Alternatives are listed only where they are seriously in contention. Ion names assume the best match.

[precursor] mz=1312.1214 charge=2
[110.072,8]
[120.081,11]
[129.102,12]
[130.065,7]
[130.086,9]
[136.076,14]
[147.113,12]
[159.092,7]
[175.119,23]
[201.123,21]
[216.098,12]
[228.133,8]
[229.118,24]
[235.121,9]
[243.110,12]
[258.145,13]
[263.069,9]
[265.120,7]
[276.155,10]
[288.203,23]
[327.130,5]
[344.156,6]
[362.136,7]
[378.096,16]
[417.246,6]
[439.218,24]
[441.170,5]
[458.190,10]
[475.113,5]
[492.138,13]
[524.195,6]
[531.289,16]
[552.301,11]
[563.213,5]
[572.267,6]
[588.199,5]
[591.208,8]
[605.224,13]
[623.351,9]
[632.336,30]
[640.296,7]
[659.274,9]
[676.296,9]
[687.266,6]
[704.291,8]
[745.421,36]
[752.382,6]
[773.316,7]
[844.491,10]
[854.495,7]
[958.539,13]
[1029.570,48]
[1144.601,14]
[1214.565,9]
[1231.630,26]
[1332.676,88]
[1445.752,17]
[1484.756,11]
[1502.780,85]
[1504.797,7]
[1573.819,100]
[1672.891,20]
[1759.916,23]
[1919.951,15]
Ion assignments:
ion	m/z
y1	175.119
y2	288.203
y3	417.246
y4	531.289
y5	632.336
y6	745.421
y7	844.491
y8	958.539
y9	1029.570
y10	1144.601
y11	1231.630
y12	1332.676
y13	1445.752
y14	1502.780
y15	1573.819
y16	1672.891
y17	1759.916
y18	1919.951
b2	228.133
b4	458.190
b5	605.224
b6	704.291
b5-NH3	588.199
b6-CH4SO	640.296
b6-NH3	687.266
a6	676.296
internal-TN	216.098
internal-SVA	258.145
internal-DM(+15.99)	263.069
internal-DM(+15.99)V	362.136
internal-DDM(+15.99)	378.096
internal-NDDM(+15.99)	492.138
Plausible peptides:
#1 LNDDM(+15.99)VC(+57.02)SVAGITSDANVLTNELR - confident
Elemental formula: C106H179N31O42S2
Precursor mass error: +0.7 ppm
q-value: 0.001
Precursor neutral mass: 2622.228 Da
Order not shown by the fragments: L1-N2

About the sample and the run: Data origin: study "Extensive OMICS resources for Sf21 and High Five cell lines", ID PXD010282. Species listed for the study: Spodoptera frugiperda and Trichoplusia ni. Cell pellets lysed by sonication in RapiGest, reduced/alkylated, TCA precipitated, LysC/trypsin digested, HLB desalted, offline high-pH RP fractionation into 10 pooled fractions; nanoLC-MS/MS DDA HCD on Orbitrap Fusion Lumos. Experimental condition: strain: Sf21; material: cells; extract: tryptic peptides, high pH reversed-phase prefractionated; method: MaxQuant Andromeda peak list, HCD FTMS. Proteins were subjected to digestion with trypsin. Charge deconvolution was applied to those fragments whose charge was readable.